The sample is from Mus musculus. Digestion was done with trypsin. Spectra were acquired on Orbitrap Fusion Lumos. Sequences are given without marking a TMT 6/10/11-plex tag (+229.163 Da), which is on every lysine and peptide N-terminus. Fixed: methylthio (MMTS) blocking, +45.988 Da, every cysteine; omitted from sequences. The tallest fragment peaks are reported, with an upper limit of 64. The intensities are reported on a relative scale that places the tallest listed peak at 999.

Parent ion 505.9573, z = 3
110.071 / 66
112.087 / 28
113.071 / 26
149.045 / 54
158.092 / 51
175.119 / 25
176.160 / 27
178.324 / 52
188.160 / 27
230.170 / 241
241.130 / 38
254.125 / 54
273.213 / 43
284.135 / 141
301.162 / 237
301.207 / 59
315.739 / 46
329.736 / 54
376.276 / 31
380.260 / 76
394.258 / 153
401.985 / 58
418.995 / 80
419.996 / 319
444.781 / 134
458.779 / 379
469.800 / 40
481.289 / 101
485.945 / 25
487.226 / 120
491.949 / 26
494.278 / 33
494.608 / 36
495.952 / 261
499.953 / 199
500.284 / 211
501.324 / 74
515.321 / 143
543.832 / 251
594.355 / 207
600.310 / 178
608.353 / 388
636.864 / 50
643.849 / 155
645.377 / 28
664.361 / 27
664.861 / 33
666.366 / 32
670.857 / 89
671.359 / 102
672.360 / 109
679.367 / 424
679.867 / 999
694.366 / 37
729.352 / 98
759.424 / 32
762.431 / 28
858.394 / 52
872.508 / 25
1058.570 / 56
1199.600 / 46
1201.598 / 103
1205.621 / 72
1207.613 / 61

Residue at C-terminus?
That is arginine (R).

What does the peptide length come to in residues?
It contains 10 residues.

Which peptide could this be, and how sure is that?
AKEELGEGS(-h2o)R (90%)

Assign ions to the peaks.
175.119 y1, 301.162 y3, 487.226 y5, 600.310 y6, 729.352 y7, 858.394 y8, 301.207 b1, 329.736 b2++, 394.258 b3++, 458.779 b4++, 515.321 b5++, 543.832 b6++, 608.353 b7++, 636.864 b8++, 158.092 y1-NH3, 284.135 y3-NH3, 273.213 a1, 499.953 parent-H2O+++, 500.284 parent-NH3+++, 112.087 immonium R-NH3, 230.170 cleaved tag

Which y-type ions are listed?
y1, y3, y5, y6, y7 and y8.

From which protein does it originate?
Trimeric intracellular cation channel type A (Tmem38a, Q3TMP8), residues 281 to 290.